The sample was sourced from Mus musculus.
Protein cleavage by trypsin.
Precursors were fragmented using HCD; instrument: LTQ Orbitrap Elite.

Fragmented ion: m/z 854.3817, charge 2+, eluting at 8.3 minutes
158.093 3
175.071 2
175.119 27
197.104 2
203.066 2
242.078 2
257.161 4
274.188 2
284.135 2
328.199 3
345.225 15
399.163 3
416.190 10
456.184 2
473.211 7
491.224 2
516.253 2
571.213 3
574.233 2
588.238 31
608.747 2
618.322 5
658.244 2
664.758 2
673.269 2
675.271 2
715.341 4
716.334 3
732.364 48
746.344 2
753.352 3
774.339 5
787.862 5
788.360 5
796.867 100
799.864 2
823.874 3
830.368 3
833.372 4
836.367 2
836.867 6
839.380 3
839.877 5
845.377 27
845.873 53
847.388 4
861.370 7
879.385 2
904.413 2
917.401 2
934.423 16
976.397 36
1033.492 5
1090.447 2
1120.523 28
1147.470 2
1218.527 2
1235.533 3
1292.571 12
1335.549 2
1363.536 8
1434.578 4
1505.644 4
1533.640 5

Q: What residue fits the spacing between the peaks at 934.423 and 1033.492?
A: Between the peaks lies a gap of 99.069, matching valine (V), for which the residue mass is 99.068.

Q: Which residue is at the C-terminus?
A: Arginine (R).

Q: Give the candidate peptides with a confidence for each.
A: DSGRGDSVSDNGSEAVR (near certain, 99%)

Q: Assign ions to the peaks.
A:
- y16^2+, 796.867
- parent-NH3^2+, 845.873
- y7, 732.364
- b10, 976.397
- b6, 588.238
- y11, 1120.523
- y1, 175.119
- parent-H2O^2+, 845.377
- y9, 934.423
- y3, 345.225
- y13, 1292.571
- b4, 416.190
- b14, 1363.536
- b9, 861.370
- b5, 473.211
- b16, 1533.640
- y10, 1033.492
- b8, 774.339
- y16-NH3^2+, 788.360
- y6, 618.322
- y16-H2O^2+, 787.862
- y8, 847.388
- y2-NH3, 257.161
- a16, 1505.644
- y7-NH3, 715.341
- b15, 1434.578
- a9, 833.372
- y14-NH3^2+, 716.334
- y3-NH3, 328.199
- y15^2+, 753.352
- y1-NH3, 158.093
- b4-NH3, 399.163
- y8-NH3, 830.368
- b6-NH3, 571.213
- b5-NH3, 456.184
- b2, 203.066
- b7, 675.271
- b14-H2O^2+, 673.269
- b11, 1090.447
- b12^2+, 574.233
- y2, 274.188
- a8, 746.344
- a2, 175.071
- b13-H2O^2+, 608.747
- b3-H2O, 242.078
- y9-NH3, 917.401
- b12, 1147.470
- y12-NH3, 1218.527
- a14, 1335.549
- b7-NH3, 658.244

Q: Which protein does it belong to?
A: Programmed cell death protein 4 (Pdcd4, Q61823), residues 70 to 86.

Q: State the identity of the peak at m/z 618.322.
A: Ion: y6. m/z: 618.322. Corresponds to the last 6 residues (GSEAVR), charge 1+.

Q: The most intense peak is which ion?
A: The ion y16^2+ accounts for m/z 796.867: the last 16 residues (SGRGDSVSDNGSEAVR), charge 2+.

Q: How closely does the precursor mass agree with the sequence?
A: Taking 854.3801 as the calculated m/z, the error equals +1.9 ppm.